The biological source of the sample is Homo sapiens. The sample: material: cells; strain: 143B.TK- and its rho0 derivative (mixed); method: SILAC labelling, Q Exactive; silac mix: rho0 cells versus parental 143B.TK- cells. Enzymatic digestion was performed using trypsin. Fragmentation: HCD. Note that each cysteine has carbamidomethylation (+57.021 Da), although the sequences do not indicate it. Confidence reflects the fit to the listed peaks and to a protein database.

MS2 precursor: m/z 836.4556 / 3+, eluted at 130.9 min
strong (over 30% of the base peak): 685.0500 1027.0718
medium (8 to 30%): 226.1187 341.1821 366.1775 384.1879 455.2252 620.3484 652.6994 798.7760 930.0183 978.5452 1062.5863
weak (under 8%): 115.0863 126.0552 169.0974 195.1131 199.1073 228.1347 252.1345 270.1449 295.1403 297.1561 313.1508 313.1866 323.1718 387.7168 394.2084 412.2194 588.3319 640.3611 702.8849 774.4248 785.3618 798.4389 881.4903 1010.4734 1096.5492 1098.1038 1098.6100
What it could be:
- [Carbamyl]-APTAAPPPPPPSRPSVAVPPPPPNR: strong, 90%
Theoretical neutral mass: 2506.3445 Da | Explained intensity: 63% | Bond coverage: 8 of 24 | Protein: Actin nucleation-promoting factor WASL (WASL, O00401) | Residues: 317-341 | Precursor neutral mass: 2506.345 Da | Residues whose order the peaks leave open: P2-T3, P9-V18, P19-R25
Fragment annotation: AP internal 169.0974; PP internal 195.1131; PT internal 199.1073; PTA-H2O internal 252.1345; PTA internal 270.1449; b3-H2O 295.1403; b3 313.1508; PTAA internal 341.1821; b4-H2O 366.1775; b4 384.1879; y7++ 387.7168; b5 455.2252; y7 774.4248; y24+++ 798.4389; y24+++ 13C 798.7760; y17++ 881.4903; y18++ 930.0183; y19++ 978.5452; y20++ 1027.0718; y21++ 1062.5863; y22++ 1098.1038; y22++ 13C 1098.6100